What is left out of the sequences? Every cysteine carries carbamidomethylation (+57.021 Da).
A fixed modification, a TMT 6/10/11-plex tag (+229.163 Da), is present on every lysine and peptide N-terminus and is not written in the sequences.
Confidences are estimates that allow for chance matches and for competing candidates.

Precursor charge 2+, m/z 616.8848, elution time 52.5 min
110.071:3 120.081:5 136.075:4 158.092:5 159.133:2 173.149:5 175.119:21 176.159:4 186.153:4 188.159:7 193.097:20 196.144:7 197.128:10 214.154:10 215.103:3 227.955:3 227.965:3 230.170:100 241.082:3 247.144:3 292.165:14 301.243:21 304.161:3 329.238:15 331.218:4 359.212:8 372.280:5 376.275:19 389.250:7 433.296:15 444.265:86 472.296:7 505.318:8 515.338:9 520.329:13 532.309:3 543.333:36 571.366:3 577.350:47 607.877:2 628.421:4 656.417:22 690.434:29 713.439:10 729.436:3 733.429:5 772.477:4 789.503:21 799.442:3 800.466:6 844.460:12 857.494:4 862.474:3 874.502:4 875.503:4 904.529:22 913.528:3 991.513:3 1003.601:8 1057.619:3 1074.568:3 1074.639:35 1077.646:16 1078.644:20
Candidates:
* VDVIGSGK, probability 99%
Molecular formula: C49[13C]8H99N11[15N]2O16
Calculated monoisotopic mass: 1231.7542 Da
Matched intensity: 61%
From protein: Apolipophorins (apolpp, Q9V496)
Location: 2387-2394
Species: Drosophila melanogaster
Measured neutral mass: 1231.755 Da
Annotated peaks: 376.275: y1, 433.296: y2, 520.329: y3, 577.350: y4, 690.434: y5, 789.503: y6, 904.529: y7, 329.238: b1, 444.265: b2, 543.333: b3, 656.417: b4, 713.439: b5, 800.466: b6, 857.494: b7, 772.477: y6-17, 301.243: a1, 515.338: a3, 628.421: a4, 607.877: p-18^2, 215.103: int DV, 230.170: intact tag

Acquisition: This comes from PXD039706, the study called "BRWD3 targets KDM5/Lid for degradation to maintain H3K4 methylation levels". Source species: Drosophila melanogaster. Conditions of this sample: material: embryos; time: 18-24 h after egg laying; extract: anti-HA immunoprecipitation; mixed conditions: BRWD3-HA IP and Oregon-R control IP, 3 replicates each. Peptides were produced with trypsin as the protease. Fragment spectra were generated by HCD and measured on Orbitrap Fusion.